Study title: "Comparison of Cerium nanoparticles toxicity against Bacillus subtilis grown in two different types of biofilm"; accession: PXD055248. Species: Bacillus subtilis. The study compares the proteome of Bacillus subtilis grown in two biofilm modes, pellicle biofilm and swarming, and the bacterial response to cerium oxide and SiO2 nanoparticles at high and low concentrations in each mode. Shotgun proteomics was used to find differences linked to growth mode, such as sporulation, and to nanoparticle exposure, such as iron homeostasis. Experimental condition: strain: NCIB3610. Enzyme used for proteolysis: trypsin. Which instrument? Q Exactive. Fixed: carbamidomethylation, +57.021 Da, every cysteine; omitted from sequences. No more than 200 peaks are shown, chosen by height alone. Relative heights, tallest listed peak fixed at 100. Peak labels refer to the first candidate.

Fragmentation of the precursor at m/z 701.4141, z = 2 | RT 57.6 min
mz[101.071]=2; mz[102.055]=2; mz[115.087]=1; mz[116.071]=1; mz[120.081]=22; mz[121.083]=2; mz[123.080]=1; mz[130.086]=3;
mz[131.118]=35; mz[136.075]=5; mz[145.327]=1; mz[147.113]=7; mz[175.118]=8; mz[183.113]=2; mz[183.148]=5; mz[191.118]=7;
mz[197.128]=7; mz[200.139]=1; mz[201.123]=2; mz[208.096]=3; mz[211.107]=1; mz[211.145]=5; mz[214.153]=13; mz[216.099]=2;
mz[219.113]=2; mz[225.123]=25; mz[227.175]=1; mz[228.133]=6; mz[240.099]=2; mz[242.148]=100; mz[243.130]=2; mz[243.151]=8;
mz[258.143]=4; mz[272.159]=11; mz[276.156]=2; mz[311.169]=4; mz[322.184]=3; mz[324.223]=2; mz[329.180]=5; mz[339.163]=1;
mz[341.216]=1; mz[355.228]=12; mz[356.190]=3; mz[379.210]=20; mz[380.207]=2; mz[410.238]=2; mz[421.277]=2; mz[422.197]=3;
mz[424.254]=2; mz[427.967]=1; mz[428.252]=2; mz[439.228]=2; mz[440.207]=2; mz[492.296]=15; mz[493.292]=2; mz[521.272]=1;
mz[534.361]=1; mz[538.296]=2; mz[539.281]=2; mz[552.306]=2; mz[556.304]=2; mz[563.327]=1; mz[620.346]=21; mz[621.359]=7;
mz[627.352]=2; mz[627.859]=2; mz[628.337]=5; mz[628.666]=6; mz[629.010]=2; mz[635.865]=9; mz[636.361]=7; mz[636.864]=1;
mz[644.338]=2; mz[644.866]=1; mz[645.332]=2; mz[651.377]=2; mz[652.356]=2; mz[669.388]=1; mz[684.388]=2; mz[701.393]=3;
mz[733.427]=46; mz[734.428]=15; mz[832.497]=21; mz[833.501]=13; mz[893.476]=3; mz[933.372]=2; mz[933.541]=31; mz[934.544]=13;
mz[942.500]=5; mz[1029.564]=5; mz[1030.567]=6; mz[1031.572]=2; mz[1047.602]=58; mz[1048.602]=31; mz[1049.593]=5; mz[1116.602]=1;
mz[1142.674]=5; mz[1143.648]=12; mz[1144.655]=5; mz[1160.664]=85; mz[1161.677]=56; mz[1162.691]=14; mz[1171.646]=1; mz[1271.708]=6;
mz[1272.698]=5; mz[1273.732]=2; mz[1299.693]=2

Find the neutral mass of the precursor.
Neutral mass: 1400.814 Da; formula: (m/z − 1.00728) × 2.

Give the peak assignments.
175.118 -> y1; 322.184 -> y2; 379.210 -> y3; 492.296 -> y4; 620.346 -> y5; 733.427 -> y6; 832.497 -> y7; 933.541 -> y8; 1047.602 -> y9; 1160.664 -> y10; 644.866 -> y11^2; 242.148 -> b2; 355.228 -> b3; 669.388 -> b6; 1029.564 -> y9-H2O; 1030.567 -> y9-NH3; 1142.674 -> y10-H2O; 1143.648 -> y10-NH3; 1271.708 -> y11-NH3; 635.865 -> y11-H2O^2; 225.123 -> b2-NH3; 552.306 -> b5-H2O; 651.377 -> b6-H2O; 652.356 -> b6-NH3; 214.153 -> a2; 183.113 -> int. TV-H2O; 200.139 -> int. LN-CO; 201.123 -> int. TV; 228.133 -> int. LN; 311.169 -> int. LNT-H2O; 329.180 -> int. LNT; 341.216 -> int. VLQ; 356.190 -> int. QLN; 101.071 -> imm Q; 120.081 -> imm F; 121.083 -> imm F+i; 243.151 -> b2+i; 636.361 -> y11-H2O^2+i; 636.864 -> y11-H2O^2+2i; 734.428 -> y6+i; 833.501 -> y7+i; 934.544 -> y8+i; 1031.572 -> y9-NH3+i; 1048.602 -> y9+i; 1144.655 -> y10-NH3+i; 1161.677 -> y10+i; 1162.691 -> y10+2i

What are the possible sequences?
1) IQLNTVLQIGFR, 99%

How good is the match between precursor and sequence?
Compared with the calculated m/z (701.4143), the error amounts to -0.2 ppm.